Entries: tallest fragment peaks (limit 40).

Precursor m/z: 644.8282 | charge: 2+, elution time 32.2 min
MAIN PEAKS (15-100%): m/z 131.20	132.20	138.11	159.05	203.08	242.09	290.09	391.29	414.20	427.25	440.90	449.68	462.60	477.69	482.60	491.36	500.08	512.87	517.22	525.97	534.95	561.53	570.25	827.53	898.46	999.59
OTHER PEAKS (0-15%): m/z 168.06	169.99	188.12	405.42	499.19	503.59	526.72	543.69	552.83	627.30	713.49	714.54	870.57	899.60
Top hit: IGREEGANATSAL (0.99)
Molecular formula: C52H89N17O21; Error: -0.0 ppm; Intensity explained: 23%; Backbone bonds with an ion: 6 of 12; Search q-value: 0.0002; From protein: Amino acid transporter (BK022_16425, A0A1S1P7C6); Precursor neutral mass: 1287.642 Da
Assignments:
898.46,b9
203.08,y2
827.53,b8
999.59,b10
132.20,y1
290.09,y3
391.29,y4
713.49,b7
899.60,b9 isotope

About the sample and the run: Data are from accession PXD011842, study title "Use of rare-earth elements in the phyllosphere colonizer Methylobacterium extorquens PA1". The sample was taken from Methylorubrum extorquens PA1. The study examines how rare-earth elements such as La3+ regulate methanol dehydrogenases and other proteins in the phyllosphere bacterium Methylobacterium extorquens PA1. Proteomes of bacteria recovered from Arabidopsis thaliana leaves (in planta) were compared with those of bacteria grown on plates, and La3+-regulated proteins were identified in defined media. Experimental condition: strain: PA1; material: bacterial cells; setting: in planta (Arabidopsis thaliana phyllosphere). The protease used was trypsin. Recorded with HCD fragmentation (instrument: Orbitrap Fusion). Low-resolution MS/MS; allow 0.5 m/z on fragment masses.